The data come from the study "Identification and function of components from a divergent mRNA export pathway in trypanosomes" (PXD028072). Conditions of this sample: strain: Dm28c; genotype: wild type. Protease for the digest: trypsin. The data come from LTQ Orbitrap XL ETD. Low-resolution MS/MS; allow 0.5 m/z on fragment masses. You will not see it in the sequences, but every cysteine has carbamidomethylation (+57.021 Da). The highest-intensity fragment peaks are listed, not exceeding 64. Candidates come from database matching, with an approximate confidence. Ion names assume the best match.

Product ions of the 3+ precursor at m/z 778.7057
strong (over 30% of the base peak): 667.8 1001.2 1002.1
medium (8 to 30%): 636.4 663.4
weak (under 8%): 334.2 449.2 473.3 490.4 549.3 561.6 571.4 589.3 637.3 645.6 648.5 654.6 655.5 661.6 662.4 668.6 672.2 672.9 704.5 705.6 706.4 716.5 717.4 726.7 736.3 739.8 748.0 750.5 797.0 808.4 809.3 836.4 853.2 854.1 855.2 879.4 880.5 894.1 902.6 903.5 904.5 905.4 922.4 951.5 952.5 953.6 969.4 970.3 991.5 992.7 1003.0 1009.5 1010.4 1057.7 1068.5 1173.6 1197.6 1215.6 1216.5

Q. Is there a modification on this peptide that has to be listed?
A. The answer is no.

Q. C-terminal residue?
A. Lysine (K)

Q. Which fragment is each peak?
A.
648.5	y7
808.4	y8
1010.4	y10
797.0	y15^2+
1001.2	y19^2+
667.8	y19^3+
902.6	b8
809.3	y8 M+1

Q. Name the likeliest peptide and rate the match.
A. YGIPVVLCGHDLMACAQTGSGK
Conf.: high, 99%

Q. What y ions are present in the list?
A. y7, y8, y10, y15 and y19.

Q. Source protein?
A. Probable eukaryotic initiation factor 4A (TCDM_00483, V5BS80), residues 160 to 181.

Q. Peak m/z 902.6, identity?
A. The ion observed at m/z 902.6 is b8. It represents the first 8 residues (YGIPVVLC), charge 1+.